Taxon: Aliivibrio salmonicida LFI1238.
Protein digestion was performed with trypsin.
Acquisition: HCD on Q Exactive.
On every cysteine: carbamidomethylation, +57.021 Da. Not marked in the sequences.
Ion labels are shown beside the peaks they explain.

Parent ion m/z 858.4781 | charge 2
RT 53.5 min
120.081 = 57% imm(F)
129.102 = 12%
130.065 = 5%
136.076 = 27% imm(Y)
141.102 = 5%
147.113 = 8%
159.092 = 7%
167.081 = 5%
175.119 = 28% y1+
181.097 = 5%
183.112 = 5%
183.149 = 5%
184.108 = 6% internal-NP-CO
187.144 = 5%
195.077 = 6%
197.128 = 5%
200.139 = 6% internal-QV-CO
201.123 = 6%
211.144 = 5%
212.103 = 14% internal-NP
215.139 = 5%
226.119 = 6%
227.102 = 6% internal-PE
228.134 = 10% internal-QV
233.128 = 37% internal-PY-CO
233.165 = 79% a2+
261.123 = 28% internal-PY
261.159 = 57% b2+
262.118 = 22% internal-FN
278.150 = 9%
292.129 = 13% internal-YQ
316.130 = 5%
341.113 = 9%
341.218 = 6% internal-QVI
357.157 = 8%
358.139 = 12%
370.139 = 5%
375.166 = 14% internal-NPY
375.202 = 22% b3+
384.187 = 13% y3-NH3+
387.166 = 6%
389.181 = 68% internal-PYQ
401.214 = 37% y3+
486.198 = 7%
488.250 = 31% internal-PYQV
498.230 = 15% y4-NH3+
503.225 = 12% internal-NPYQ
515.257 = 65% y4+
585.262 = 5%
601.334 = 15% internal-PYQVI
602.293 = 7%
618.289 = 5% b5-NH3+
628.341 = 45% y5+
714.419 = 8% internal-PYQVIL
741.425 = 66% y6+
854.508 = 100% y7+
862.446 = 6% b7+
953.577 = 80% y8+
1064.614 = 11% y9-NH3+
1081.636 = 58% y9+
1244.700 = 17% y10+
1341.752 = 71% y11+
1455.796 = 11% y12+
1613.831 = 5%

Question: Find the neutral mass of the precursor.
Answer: Take the m/z, subtract 1.00728, multiply what remains by 2, and you get 1714.942 Da.

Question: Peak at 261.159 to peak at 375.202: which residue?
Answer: The gap amounts to 114.043; the matching residue is asparagine (N) at residue mass 114.043.

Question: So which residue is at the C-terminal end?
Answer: That is arginine (R).

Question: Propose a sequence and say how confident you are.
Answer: LFNPYQVILINPER 0.99

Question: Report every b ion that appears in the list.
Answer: b2, b3 and b7.